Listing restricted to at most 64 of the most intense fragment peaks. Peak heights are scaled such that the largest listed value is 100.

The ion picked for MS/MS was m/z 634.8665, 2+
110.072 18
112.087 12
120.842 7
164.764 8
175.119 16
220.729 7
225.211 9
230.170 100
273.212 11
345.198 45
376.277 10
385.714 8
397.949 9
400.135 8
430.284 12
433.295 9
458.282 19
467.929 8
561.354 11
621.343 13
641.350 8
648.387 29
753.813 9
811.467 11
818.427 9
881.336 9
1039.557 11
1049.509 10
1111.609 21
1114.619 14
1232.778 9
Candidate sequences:
1) (tmt)-DLYSQGK(tmt), 0.99
Chemical formula: C51[13C]8H95N11[15N]2O17 | Calculated mass: 1267.7178 Da | Mass error: +0.5 ppm | Intensity explained: 54% | Backbone bonds with an ion: 6 of 6 | Protein match: Cyclin-K (CCNK, O75909) | Protein's organism: Homo sapiens | Peptide ends: one end was not made by the enzyme | Residues whose order the peaks leave open: none
Annotation: tag ion (230.17) | b1 (345.20) | y1 (376.28) | a2 (430.28) | y2 (433.30) | b2 (458.28) | y3 (561.35) | b3 (621.34) | y4 (648.39) | b5-H2O (818.43)

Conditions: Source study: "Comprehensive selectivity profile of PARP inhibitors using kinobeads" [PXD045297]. This one is from Homo sapiens. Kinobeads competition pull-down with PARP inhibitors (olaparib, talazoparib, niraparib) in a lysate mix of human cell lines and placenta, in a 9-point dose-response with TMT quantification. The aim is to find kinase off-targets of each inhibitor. Sample details: material: lysate mix of HEK293, K-562, HepG2 cells and placenta; method: kinobeads pull-down, TMT labelled. The proteins were cleaved with trypsin.